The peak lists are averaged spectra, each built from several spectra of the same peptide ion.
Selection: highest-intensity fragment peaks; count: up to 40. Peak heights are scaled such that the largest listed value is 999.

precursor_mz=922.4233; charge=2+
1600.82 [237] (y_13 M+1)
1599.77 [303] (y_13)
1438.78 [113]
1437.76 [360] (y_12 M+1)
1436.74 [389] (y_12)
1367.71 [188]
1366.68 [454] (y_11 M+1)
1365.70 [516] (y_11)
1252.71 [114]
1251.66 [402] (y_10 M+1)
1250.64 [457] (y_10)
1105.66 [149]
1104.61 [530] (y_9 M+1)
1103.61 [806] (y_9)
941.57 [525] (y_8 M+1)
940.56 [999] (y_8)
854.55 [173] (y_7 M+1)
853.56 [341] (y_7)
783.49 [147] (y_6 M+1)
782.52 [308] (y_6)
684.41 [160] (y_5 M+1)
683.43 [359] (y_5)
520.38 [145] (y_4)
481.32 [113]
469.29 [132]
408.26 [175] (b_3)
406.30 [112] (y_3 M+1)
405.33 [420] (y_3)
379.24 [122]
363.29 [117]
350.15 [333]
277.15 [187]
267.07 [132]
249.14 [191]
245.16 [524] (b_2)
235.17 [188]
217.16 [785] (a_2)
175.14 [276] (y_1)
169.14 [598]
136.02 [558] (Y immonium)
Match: IMYADFYSAVYDMVR
Estimated probability: 0.99
Alternatives: none
Modifications: none; Calculated monoisotopic mass: 1842.8321 Da; Explained intensity: 80%

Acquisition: The material is from Zea mays. Frag. method: HCD. Fragment m/z values are accurate only to about 0.5.